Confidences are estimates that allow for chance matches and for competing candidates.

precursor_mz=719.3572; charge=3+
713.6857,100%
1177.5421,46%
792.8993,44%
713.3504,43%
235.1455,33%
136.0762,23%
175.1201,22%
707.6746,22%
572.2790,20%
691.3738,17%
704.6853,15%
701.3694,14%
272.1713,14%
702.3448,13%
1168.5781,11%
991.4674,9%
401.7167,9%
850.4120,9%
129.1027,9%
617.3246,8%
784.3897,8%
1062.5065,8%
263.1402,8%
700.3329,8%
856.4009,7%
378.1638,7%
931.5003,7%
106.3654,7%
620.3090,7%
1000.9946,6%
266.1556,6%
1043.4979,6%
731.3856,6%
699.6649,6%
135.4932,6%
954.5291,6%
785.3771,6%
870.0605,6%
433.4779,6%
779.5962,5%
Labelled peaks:
- y1+, 175.1201
- y4++, 266.1556
- y7++, 401.7167
- b5+, 572.2790
- y13-NH3++, 700.3329
- b14++, 713.3504
- parent-NH3+++, 713.6857
- y6+, 731.3856
- y15-NH3++, 784.3897
- y15++, 792.8993
- y16++, 850.4120
- b19++, 991.4674
Likeliest peptide: QTARDPAQGTAQEAAEEARR, probability 90%
Mods: none; Calculated monoisotopic mass: 2155.0366 Da; Error: +6.1 ppm; Taxon: Acididesulfobacillus acetoxydans

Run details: Biological source: Acididesulfobacillus acetoxydans. The protein sample was treated with trypsin for digestion. Instrument = Orbitrap Exploris 480; fragmentation = HCD.